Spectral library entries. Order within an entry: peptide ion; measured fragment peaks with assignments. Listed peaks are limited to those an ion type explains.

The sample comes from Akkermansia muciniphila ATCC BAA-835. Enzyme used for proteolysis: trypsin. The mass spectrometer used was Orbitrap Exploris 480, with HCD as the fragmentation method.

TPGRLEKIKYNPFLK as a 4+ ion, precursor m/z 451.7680
"129.10","233" <y1-H2O>
"130.09","128" <y1-NH3>
"136.08","33" <imm Y>
"147.11","141" <y1>
"171.11","63" <a2>
"199.11","27" <b2>
"217.13","34" <PF-CO internal>
"245.13","30" <PF internal>
"252.66","65" <y4(2+)>
"260.20","79" <y2>
"426.51","1000" <y14(4+)>
"426.76","731" <y14(4+) isotope>
"427.25","47" <y10(3+)>
"447.26","114" <parent-H2O(4+)>
"447.51","96" <parent-NH3(4+)>
"455.26","46" <y7(2+)>
"466.60","26" <b12(3+)>
"504.32","145" <y4>
"511.81","35" <y8(2+)>
"535.99","337" <y13(3+)>
"553.31","43" <b14(3+)>
"568.34","905" <y14(3+)>
"575.85","29" <y9(2+)>
"618.35","38" <y5>
"642.36","27" <b11-NH3(2+)>
"650.87","41" <b11(2+)>
"651.37","41" <b11(2+) isotope>
"681.41","60" <PGRLEK internal>
"772.93","45" <b13(2+)>
"781.42","111" <y6>
"909.53","74" <y7>
Reliability: very strong, 99%

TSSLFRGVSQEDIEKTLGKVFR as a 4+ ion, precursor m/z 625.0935
"102.06","36" <imm E>
"120.08","37" <imm F>
"161.09","375" <a2>
"171.08","58" <b2-H2O>
"173.13","39" <SL-CO internal>
"175.12","40" <y1>
"189.09","237" <b2>
"201.12","26" <SL internal>
"258.11","68" <b3-H2O>
"410.75","73" <y7(2+)>
"421.26","50" <y3>
"474.80","91" <y8(2+)>
"530.32","26" <y9-H2O(2+)>
"539.32","77" <y9(2+)>
"595.87","135" <y10(2+)>
"606.37","186" <y5>
"653.38","174" <y11(2+)>
"654.70","40" <y17(3+)>
"703.72","232" <y18(3+)>
"708.90","27" <y12-H2O(2+)>
"717.90","130" <y12(2+)>
"719.46","126" <y6>
"741.42","214" <y19(3+)>
"770.43","1000" <y20(3+)>
"773.42","30" <y13-NH3(2+)>
"781.93","26" <y13(2+)>
"799.44","441" <y21(3+)>
"820.50","217" <y7>
"825.45","95" <y14(2+)>
"848.47","35" <b8>
"935.49","30" <b9>
"948.60","88" <y8>
"1077.64","75" <y9>
Reliability: very strong, 99%

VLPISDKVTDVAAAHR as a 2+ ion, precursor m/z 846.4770
"175.12","35" <y1>
"183.15","49" <LP-CO internal>
"185.16","63" <a2>
"211.14","38" <LP internal>
"213.16","40" <b2>
"298.18","30" <PIS internal>
"310.21","36" <b3>
"312.18","17" <y2>
"383.21","18" <y3>
"413.20","63" <PISD internal>
"454.25","22" <y4>
"525.29","42" <y5>
"534.30","20" <y10(2+)>
"541.30","73" <PISDK internal>
"624.36","78" <y6>
"635.33","96" <y12(2+)>
"640.37","42" <PISDKV internal>
"691.87","21" <y13(2+)>
"731.40","59" <y14-H2O(2+)>
"739.39","38" <y7>
"740.40","1000" <y14(2+)>
"753.46","14" <b7>
"796.94","85" <y15(2+)>
"837.46","26" <parent-H2O(2+)>
"840.43","188" <y8>
"852.52","32" <b8>
"939.50","139" <y9>
"1067.60","79" <y10>
"1182.62","59" <y11>
"1269.66","134" <y12>
"1382.75","29" <y13>
"1479.79","93" <y14>
Reliability: very strong, 99%

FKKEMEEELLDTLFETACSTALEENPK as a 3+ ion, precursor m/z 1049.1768
"120.08","324" <imm F>
"129.10","317" <y1-H2O>
"244.17","244" <y2>
"277.12","145" <FE internal>
"312.16","150" <LDT-H2O internal>
"330.17","189" <LDT internal>
"358.21","202" <y3>
"487.25","212" <y4>
"582.79","128" <b9(2+)>
"616.29","283" <y5>
"639.33","132" <b10(2+)>
"696.84","217" <b11(2+)>
"729.38","362" <y6>
"738.36","262" <b12-H2O(2+)>
"747.36","358" <b12(2+)>
"793.39","102" <b6>
"794.90","201" <b13-H2O(2+)>
"800.41","364" <y7>
"803.91","350" <b13(2+)>
"877.44","278" <b14(2+)>
"901.46","354" <y8>
"941.96","255" <b15(2+)>
"983.49","164" <b16-H2O(2+)>
"988.49","503" <y9>
"992.49","168" <b16(2+)>
"1019.00","109" <b17-H2O(2+)>
"1019.50","150" <b17-NH3(2+)>
"1028.01","126" <b17(2+)>
"1051.48","175" <b8>
"1091.50","1000" <y10>
"1162.54","697" <y11>
"1246.58","102" <y12-NH3>
"1263.59","722" <y12>
"1277.65","187" <b10>
"1392.64","577" <y13>
"1493.74","106" <b12>
"1539.70","331" <y14>
"1606.81","113" <b13>
Reliability: very strong, 99%

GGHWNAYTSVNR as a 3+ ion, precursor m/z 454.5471
"110.07","242" <imm H>
"136.08","867" <imm Y>
"159.09","95" <imm W>
"175.12","303" <y1>
"252.11","127" <b3>
"272.14","98" <y2-NH3>
"289.16","151" <y2>
"303.62","85" <b6-NH3(2+)>
"388.23","204" <y3>
"438.19","107" <b4>
"457.25","101" <y4-H2O>
"475.26","663" <y4>
"576.31","1000" <y5>
"595.27","88" <a6>
"623.27","494" <b6>
"739.37","128" <y6>
Reliability: strong, 90%